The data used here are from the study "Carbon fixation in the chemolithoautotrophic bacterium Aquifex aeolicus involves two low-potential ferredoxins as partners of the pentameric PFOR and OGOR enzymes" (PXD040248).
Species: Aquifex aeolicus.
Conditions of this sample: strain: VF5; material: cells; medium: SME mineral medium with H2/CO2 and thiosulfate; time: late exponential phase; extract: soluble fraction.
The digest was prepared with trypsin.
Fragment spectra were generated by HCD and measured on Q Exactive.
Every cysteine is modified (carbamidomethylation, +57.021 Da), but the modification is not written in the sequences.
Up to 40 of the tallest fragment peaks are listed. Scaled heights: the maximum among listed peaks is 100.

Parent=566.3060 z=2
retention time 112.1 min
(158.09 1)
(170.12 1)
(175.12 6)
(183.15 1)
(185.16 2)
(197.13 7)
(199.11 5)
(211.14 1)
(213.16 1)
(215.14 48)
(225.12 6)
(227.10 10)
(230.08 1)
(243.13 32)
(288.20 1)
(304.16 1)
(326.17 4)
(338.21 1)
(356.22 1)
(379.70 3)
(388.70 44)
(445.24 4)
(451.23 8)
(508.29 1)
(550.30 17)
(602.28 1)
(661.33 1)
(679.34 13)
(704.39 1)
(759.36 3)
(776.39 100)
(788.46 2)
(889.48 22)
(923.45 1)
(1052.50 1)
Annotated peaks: 175.12: y1 +R | 304.16: y2 +E | 451.23: y3 +F | 550.30: y4 +V | 679.34: y5 +E | 776.39: y6 +P | 388.70: y6++ | 889.48: y7 +L | 445.24: y7++ | 243.13: b2 +EI | 356.22: b3 +L | 158.09: y1-NH3 | 661.33: y5-H2O | 759.36: y6-NH3 | 379.70: y6-H2O++ | 225.12: b2-H2O | 338.21: b3-H2O | 215.14: a2 | 183.15: int LP-CO | 199.11: int PE-CO | 211.14: int LP | 227.10: int PE | 326.17: int PEV | 602.28: int PEVFE
Likeliest peptide: EILPEVFER (0.99)
Modifications: none | Calculated monoisotopic mass: 1130.5972 Da | Matched intensity: 94% | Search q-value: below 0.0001 | From protein: Carbamoyl phosphate synthase large chain, C-terminal section (carB2, O67233) | Location: 319-327 | Protein's organism: Aquifex aeolicus | Measured neutral mass: 1130.597 Da